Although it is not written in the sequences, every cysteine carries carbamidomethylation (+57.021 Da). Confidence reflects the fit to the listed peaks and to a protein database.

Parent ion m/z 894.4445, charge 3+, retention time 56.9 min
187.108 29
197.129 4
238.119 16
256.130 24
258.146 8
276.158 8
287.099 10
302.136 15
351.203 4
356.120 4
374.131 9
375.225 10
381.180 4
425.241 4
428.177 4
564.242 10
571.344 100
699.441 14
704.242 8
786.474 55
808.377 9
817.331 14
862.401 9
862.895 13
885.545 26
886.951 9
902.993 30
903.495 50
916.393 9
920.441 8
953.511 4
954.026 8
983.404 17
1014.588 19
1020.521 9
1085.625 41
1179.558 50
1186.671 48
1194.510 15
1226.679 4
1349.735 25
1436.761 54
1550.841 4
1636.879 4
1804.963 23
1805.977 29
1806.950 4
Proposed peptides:
* SVDGNSSETPASLSYTAEVSKPVVEK (very high, 99%)
PTMs: none; Chemical formula: C114H185N29O45; Theoretical neutral mass: 2680.3079 Da; Error: +1.4 ppm; Intensity explained: 75%; Source protein: Protein FATTY ACID EXPORT 1, chloroplastic (FAX1, Q93V66); Measured neutral mass: 2680.312 Da; Order not shown by the fragments: S1-V2, G4-E8, P10-A11, S12-L13, P22-V23, E25-K26
Assigned peaks:
187.108 29 b2
197.129 4 internal PV
238.119 16 internal PAS-H2O
256.130 24 internal PAS
258.146 8 y2-H2O
276.158 8 y2
287.099 10 internal DGN
302.136 15 b3
351.203 4 unknown
356.120 4 unknown
374.131 9 internal DGNS
375.225 10 y3
381.180 4 unknown
425.241 4 internal PVVE
428.177 4 unknown
564.242 10 unknown
571.344 100 y5
699.441 14 y6
704.242 8 unknown
786.474 55 y7
808.377 9 unknown
817.331 14 unknown
862.401 9 unknown
862.895 13 unknown
885.545 26 y8
886.951 9 unknown
902.993 30 y17^2+
903.495 50 y17^2+ M+1
916.393 9 unknown
920.441 8 unknown
953.511 4 y18^2+
954.026 8 unknown
983.404 17 unknown
1014.588 19 y9
1020.521 9 unknown
1085.625 41 y10
1179.558 50 unknown
1186.671 48 y11
1194.510 15 unknown
1226.679 4 unknown
1349.735 25 y12
1436.761 54 y13
1550.841 4 unknown
1636.879 4 y15
1804.963 23 y17
1805.977 29 y17 M+1
1806.950 4 unknown

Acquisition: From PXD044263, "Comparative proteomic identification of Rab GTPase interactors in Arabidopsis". Source organism: Arabidopsis thaliana. The sample: strain: Col-0; material: roots; treatment: naphthyl acetic acid; dose: 5 µM; time: 3 days after treatment (17 days growth); medium: 0.3x Murashige and Skoog, 1% sucrose, liquid; extract: anti-GFP co-immunoprecipitation of crosslinked microsomes. Proteolysis was carried out with trypsin. The data come from Q Exactive.